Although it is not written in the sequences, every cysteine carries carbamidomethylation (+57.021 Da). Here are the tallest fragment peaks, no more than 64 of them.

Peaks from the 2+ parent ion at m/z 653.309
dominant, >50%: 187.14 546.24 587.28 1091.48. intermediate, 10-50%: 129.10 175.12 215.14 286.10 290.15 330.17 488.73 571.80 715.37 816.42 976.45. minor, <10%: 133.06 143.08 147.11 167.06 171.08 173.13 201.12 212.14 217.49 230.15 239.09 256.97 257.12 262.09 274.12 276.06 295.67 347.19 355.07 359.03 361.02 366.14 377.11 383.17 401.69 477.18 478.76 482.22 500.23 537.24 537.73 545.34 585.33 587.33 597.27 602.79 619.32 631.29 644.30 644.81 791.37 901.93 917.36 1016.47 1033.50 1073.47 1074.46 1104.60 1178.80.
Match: TIDCTKPAEDR - confident, 99%
Mods: only the fixed ones
Theoretical neutral mass: 1304.6031 Da
Explained intensity: 75%
Backbone bonds with an ion: 8 of 10
Protein match: Large ribosomal subunit protein eL22 (A0A0F7SIC1)
Taxon: Phaffia rhodozyma
Measured neutral mass: 1304.603 Da
Residues the ladder does not order: P7-E9
Annotation:
y1	175.12
a2	187.14
int TK-H2O	212.14
b2	215.14
int TK	230.15
int CT	262.09
int DC	276.06
y2	290.15
b3	330.17
int DCT	377.11
y8^2	488.73
y9-H2O^2	537.24
y9-NH3^2	537.73
y9^2	546.24
y5	587.28
y10^2	602.79
p-H2O^2	644.30
p-H2O^2 iso1	644.81
y6	715.37
y7	816.42
y8	976.45
b9	1016.47
y9-H2O	1073.47
y9-NH3	1074.46
y9	1091.48

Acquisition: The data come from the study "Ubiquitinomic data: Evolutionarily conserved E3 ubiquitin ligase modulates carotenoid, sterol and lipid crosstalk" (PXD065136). Sample species: Phaffia rhodozyma. Conditions of this sample: strain: CBS 6938; genotype: wild type; material: cells; time: 12 h culture; extract: K-ε-GG ubiquitin remnant peptide enrichment. Enzymatic digestion was performed using trypsin. Spectra were acquired by HCD fragmentation; the instrument was Q Exactive HF-X.